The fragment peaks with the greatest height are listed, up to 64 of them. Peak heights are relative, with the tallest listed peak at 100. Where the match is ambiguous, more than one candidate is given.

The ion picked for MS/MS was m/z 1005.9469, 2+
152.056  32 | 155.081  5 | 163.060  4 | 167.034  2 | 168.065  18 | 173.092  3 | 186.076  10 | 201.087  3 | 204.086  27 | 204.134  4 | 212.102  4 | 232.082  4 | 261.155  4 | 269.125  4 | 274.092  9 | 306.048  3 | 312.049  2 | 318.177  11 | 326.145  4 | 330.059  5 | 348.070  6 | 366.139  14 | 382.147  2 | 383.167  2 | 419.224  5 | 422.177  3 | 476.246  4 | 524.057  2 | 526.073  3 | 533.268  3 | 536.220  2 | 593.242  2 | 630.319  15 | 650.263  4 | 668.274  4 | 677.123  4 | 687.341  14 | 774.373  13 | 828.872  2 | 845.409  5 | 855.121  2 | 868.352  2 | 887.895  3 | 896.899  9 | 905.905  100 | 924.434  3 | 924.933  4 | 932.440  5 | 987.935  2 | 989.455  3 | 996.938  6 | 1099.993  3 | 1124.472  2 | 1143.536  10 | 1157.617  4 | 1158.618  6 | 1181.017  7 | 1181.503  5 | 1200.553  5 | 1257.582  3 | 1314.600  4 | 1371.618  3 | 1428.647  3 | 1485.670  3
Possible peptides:
#1 AEPGGGGGGGGGGPGGSASGPGGTGGGK: 99%
PTMs: none
Elemental formula: C78H123N29O34
Error: +0.3 ppm
Matched intensity: 56%
Cleavages seen: 21 of 27
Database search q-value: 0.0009
Neutral mass: 2009.879 Da
Termini: one end was not made by the enzyme
Residues whose order the peaks leave open: A1-E2, P3-G4, P14-G15, G27-K28
Labelled peaks: 155.08 [internal PG] | 173.09 [a(2)] | 201.09 [b(2)] | 204.13 [y(2)] | 212.10 [internal PGG] | 261.16 [y(3)] | 269.13 [internal PGGG] | 318.18 [y(4)] | 326.15 [internal PGGGG] | 383.17 [internal PGGGGG] | 419.22 [y(5)] | 476.25 [y(6)] | 533.27 [y(7)] | 630.32 [y(8)] | 687.34 [y(9)] | 774.37 [y(10)] | 828.87 [y(24)++] | 845.41 [y(11)] | 868.35 [b(13)] | 896.90 [y(26)-H2O++] | 905.91 [y(26)++] | 932.44 [y(12)] | 989.46 [y(13)] | 996.94 [prec-H2O++] | 1143.54 [y(15)] | 1200.55 [y(16)] | 1257.58 [y(17)] | 1314.60 [y(18)] | 1371.62 [y(19)] | 1428.65 [y(20)] | 1485.67 [y(21)]

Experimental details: The proteins had been digested by trypsin. The technique used to fragment the peptides was HCD.